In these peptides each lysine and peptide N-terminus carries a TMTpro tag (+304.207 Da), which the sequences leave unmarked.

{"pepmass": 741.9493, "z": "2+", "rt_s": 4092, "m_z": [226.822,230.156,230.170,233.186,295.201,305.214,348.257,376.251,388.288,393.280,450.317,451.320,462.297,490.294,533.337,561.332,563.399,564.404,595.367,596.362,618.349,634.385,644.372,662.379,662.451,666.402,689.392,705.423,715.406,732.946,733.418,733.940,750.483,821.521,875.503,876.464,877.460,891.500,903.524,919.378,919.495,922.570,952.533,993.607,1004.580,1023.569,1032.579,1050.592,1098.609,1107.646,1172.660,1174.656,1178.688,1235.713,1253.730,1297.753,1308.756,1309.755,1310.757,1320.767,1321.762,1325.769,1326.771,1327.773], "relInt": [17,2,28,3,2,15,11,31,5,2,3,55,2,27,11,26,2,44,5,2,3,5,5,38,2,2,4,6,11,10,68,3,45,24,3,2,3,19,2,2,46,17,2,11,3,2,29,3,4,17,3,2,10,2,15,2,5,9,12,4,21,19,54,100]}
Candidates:
1. ANATAWLK	high, 99%
Mods: only the fixed ones; Molecular formula: C56[13C]14H113N13[15N]4O17; Calculated mass: 1481.8851 Da; Bonds covered: 7 of 7; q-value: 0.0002; Precursor neutral mass: 1481.884 Da; Residues the ladder does not order: none
Ions assigned: y1 451.320 | y2 564.404 | y3 750.483 | y4 821.521 | y5 922.570 | y6 993.607 | y7 1107.646 | b1 376.251 | b2 490.294 | b3 561.332 | b4 662.379 | b5 733.418 | b6 919.495 | b7 1032.579 | b4-H2O 644.372 | b5-H2O 715.406 | a1 348.257 | a2 462.297 | a3 533.337 | a4 634.385 | a5 705.423 | a6 891.500 | a7 1004.580 | parent-H2O^2+ 732.946 | tag ion 305.214

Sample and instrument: Enzymatic digestion was performed using trypsin. Acquisition was done on Orbitrap Fusion Lumos.